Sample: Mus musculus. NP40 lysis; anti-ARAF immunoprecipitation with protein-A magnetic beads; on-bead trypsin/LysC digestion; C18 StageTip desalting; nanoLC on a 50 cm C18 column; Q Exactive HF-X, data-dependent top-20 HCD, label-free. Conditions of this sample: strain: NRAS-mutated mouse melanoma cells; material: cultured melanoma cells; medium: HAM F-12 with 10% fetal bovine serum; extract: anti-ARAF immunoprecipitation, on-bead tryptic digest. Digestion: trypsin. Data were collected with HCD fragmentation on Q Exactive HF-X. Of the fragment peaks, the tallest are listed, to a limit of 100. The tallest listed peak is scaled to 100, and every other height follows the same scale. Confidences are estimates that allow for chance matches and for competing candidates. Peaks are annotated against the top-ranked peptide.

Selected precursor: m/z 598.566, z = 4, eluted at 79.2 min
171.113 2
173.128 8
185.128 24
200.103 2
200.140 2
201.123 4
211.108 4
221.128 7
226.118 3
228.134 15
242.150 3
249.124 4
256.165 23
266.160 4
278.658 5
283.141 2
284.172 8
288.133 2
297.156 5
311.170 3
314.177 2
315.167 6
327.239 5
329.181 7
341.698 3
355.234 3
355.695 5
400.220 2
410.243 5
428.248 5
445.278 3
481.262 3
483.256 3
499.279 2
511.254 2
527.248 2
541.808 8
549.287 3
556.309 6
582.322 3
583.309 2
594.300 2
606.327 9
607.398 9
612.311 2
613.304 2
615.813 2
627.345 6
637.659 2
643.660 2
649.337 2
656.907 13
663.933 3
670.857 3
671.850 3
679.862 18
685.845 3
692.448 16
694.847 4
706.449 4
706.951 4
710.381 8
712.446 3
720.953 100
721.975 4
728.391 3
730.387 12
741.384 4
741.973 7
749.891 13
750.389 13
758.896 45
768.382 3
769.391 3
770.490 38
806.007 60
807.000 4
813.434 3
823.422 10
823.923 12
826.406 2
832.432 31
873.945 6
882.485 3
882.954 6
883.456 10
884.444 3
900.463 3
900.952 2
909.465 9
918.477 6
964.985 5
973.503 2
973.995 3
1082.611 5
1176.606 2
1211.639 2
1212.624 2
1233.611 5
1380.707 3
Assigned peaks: {"284.17": "y_2 +HK", "613.30": "y_5 +NSQ", "882.49": "y_7 +LR", "1082.61": "y_9 +SL", "541.81": "y_9^2", "1211.64": "y_10 +E", "606.33": "y_10^2", "679.86": "y_11^2 +F", "730.39": "y_12^2 +T", "758.90": "y_13^2 +G", "832.43": "y_14^2 +F", "882.95": "y_15^2 +T", "918.48": "y_16^2 +A", "228.13": "b_2 +VQ", "315.17": "b_3 +S", "428.25": "b_4 +L", "556.31": "b_5 +Q", "627.35": "b_6 +A", "728.39": "b_7 +T", "266.16": "y_2-18", "670.86": "y_11-18^2", "749.89": "y_13-18^2", "750.39": "y_13-17^2", "823.42": "y_14-18^2", "823.92": "y_14-17^2", "873.95": "y_15-18^2", "909.47": "y_16-18^2", "973.50": "y_17-18^2", "974.00": "y_17-17^2", "211.11": "b_2-17", "297.16": "b_3-18", "410.24": "b_4-18", "710.38": "b_7-18", "200.14": "a_2", "311.17": "internal-QSL-18", "329.18": "internal-QSL", "400.22": "internal-SLQA", "883.46": "y_15^2 isotope"}
Best match: VQSLQATFGTFESLLRNSQHK
Probability: 0.99
Modified residues: none; Molecular formula: C105H167N31O33; Matched intensity: 41%; Backbone bonds with an ion: 14 of 20; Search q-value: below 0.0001; Order taken from the database: V1-Q2, S13-L14, L15-R16, N17-Q19, H20-K21